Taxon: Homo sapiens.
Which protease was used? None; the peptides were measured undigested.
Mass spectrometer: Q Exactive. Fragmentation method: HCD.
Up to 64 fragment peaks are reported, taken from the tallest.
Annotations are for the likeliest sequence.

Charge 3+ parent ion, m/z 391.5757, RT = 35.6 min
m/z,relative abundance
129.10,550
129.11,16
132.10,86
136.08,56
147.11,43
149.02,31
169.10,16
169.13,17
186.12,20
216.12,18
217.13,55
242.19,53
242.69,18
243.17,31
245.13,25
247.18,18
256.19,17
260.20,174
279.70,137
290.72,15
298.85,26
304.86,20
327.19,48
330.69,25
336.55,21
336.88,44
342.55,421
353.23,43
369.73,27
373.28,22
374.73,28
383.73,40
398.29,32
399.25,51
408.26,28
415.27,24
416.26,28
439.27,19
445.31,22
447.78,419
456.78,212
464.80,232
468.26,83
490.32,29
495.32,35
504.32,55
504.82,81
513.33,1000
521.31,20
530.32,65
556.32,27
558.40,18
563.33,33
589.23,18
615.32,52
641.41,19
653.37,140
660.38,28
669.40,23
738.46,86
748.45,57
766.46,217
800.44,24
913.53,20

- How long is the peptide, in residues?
  A total of 10 residues.

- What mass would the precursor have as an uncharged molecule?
  Neutral mass = 3 × (m/z − 1.00728) = 1171.705 Da.

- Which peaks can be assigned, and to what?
  132.10 is y1 | 217.13 is a2 | 242.19 is y2-H2O | 243.17 is y2-NH3 | 245.13 is b2 | 260.20 is y2 | 279.70 is y5^2 | 342.55 is y9^3 | 353.23 is int(PVR) | 373.28 is y3 | 415.27 is y7^2 | 464.80 is y8^2 | 468.26 is int(PVRD) | 504.32 is y9-H2O^2 | 504.82 is y9-NH3^2 | 513.33 is y9^2 | 521.31 is b9^2 | 558.40 is y5 | 615.32 is b5 | 653.37 is int(PVRDGK) | 800.44 is b7 | 913.53 is b8

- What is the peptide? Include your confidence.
  1. FPVRDGKIKL (99%)